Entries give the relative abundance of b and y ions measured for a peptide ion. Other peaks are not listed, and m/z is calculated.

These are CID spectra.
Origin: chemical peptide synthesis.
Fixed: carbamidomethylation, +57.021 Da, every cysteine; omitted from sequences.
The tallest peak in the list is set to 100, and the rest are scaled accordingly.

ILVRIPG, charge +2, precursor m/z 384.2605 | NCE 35
173.092 10 y2
227.175 41 b2
326.244 3 b3
327.719 2 y6(2+)
346.745 4 b6(2+)
442.277 7 y4
541.346 100 y5
595.429 15 b5
654.430 7 y6

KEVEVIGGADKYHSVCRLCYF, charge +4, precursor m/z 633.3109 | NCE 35
243.632 1 b4(2+)
258.145 3 b2
329.150 7 y2
349.708 2 b6(2+)
357.213 4 b3
378.219 2 b7(2+)
379.686 1 y5(2+)
406.729 2 b8(2+)
414.523 1 y9(3+)
430.563 2 b12(3+)
442.248 2 b9(2+)
459.702 2 y6(2+)
468.878 7 y10(3+)
476.249 5 b13(3+)
486.256 7 b4
489.180 3 y3
499.761 7 b10(2+)
505.260 16 b14(3+)
509.236 2 y7(2+)
511.576 3 y11(3+)
538.282 12 b15(3+)
552.752 12 y8(2+)
563.809 3 b11(2+)
573.597 5 y13(3+)
585.324 61 b5
591.626 48 b16(3+)
592.605 22 y14(3+)
602.264 6 y4
611.612 38 y15(3+)
621.281 15 y9(2+)
643.660 4 b17(3+)
645.340 4 b12(2+)
649.306 12 y16(3+)
681.354 10 b18(3+)
682.329 6 y17(3+)
698.408 14 b6
702.813 6 y10(2+)
713.870 11 b13(2+)
725.343 8 y18(3+)
734.698 29 b19(3+)
755.430 5 b7
757.386 2 b14(2+)
758.365 25 y5
766.860 6 y11(2+)
789.052 92 b20(3+)
801.380 43 y20(3+)
806.920 18 b15(2+)
812.451 5 b8
824.374 9 y12(2+)
859.893 7 y13(2+)
883.488 3 b9
886.935 5 b16(2+)
888.403 16 y14(2+)
916.914 100 y15(2+)
918.396 61 y6
964.986 2 b17(2+)
973.456 13 y16(2+)
998.515 3 b10
1017.464 4 y7
1021.528 1 b18(2+)
1022.990 3 y17(2+)
1087.511 2 y18(2+)
1101.543 2 b19(2+)
1104.496 3 y8

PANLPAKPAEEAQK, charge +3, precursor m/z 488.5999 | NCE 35
147.113 2 y1
169.097 12 b2
275.171 2 y2
283.140 21 b3
302.650 1 y5(2+)
338.169 2 y6(2+)
346.208 7 y3
386.695 80 y7(2+)
395.235 7 b8(2+)
396.224 28 b4
430.753 7 b9(2+)
450.743 21 y8(2+)
475.251 16 y4
493.277 2 b5
495.274 2 b10(2+)
534.788 100 y10(2+)
559.796 7 b11(2+)
564.314 25 b6
591.330 21 y11(2+)
595.314 9 b12(2+)
604.294 11 y5
648.351 97 y12(2+)
659.344 8 b13(2+)
675.331 15 y6
683.870 57 y13(2+)
692.409 13 b7
772.384 60 y7
789.462 1 b8
1068.568 2 y10

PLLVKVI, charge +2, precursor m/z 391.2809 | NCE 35
132.102 7 y1
211.144 55 b2
231.170 10 y2
324.228 19 b3
325.734 26 b6(2+)
342.755 2 y6(2+)
359.265 9 y3
423.297 10 b4
458.334 23 y4
551.392 12 b5
571.418 100 y5
650.460 20 b6
684.502 16 y6

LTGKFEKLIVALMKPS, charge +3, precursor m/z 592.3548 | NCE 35
203.103 27 y2
215.139 12 b2
288.165 2 y5(2+)
331.198 13 y3
373.217 8 y7(2+)
400.255 4 b4
402.734 3 b7(2+)
429.760 4 y8(2+)
459.276 14 b8(2+)
462.238 38 y4
486.302 4 y9(2+)
515.818 43 b9(2+)
547.324 5 b5
550.349 4 y10(2+)
565.353 36 b10(2+)
575.322 58 y5
600.871 16 b11(2+)
646.359 98 y6
657.413 51 b12(2+)
676.366 25 b6
688.405 14 y12(2+)
722.933 23 b13(2+)
745.428 93 y7
752.452 3 y13(2+)
780.963 29 y14(2+)
786.981 100 b14(2+)
804.461 21 b7
831.487 8 y15(2+)
835.507 2 b15(2+)
858.512 17 y8
917.545 25 b8
971.596 4 y9
1030.630 10 b9
1099.691 3 y10
1129.698 3 b10
1200.735 3 b11
1313.819 3 b12
1444.860 2 b13

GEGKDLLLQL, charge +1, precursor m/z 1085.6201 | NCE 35
372.188 2 b4
487.215 6 b5
599.413 2 y5
600.299 19 b6
713.383 52 b7
714.440 2 y6
826.467 100 b8
842.535 3 y7
899.556 20 y8
954.525 94 b9

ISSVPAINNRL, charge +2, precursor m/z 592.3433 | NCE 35
201.123 3 b2
288.155 1 b3
350.709 2 y6(2+)
387.224 10 b4
399.235 18 y7(2+)
402.246 1 y3
492.285 6 y9(2+)
516.289 6 y4
526.796 32 b10(2+)
535.801 4 y10(2+)
555.314 2 b6
629.373 2 y5
668.398 2 b7
700.410 2 y6
797.463 100 y7
896.531 2 y8
983.563 5 y9

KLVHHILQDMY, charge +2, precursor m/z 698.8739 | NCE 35
242.186 1 b2
313.122 4 y2
341.255 3 b3
421.274 2 b7(2+)
428.149 2 y3
460.221 3 y7(2+)
478.314 10 b4
485.303 9 b8(2+)
528.750 2 y8(2+)
542.817 57 b9(2+)
556.207 5 y4
608.337 100 b10(2+)
615.373 6 b5
634.826 3 y10(2+)
669.291 7 y5
728.457 17 b6
782.375 2 y6
841.541 19 b7
919.434 11 y7
969.599 14 b8
1056.493 11 y8
1084.626 13 b9
1155.562 4 y9
1215.667 2 b10
1268.646 3 y10

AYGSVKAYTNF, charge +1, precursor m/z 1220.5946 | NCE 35
379.161 1 b4
478.230 8 b5
544.240 1 y4
606.325 20 b6
615.277 5 y5
677.362 61 b7
743.372 51 y6
840.425 100 b8
842.441 11 y7
929.473 4 y8
941.473 43 b9
986.494 29 y9
1055.516 87 b10
1149.557 10 y10

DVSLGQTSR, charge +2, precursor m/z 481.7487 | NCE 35
175.119 2 y1
215.103 26 b2
262.151 6 y2
302.135 12 b3
363.199 9 y3
374.701 32 y7(2+)
415.219 13 b4
424.235 2 y8(2+)
491.257 8 y4
548.279 72 y5
600.299 5 b6
661.363 20 y6
701.346 5 b7
748.395 100 y7
788.378 2 b8

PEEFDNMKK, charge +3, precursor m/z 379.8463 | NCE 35
147.113 52 y1
203.628 3 y3(2+)
227.103 42 b2
260.649 90 y4(2+)
275.208 19 y2
318.163 13 y5(2+)
356.145 45 b3
391.697 23 y6(2+)
406.248 39 y3
456.218 94 y7(2+)
496.213 32 b8(2+)
503.214 71 b4
520.291 100 y4
618.241 68 b5
635.318 13 y5
732.284 6 b6
782.387 3 y6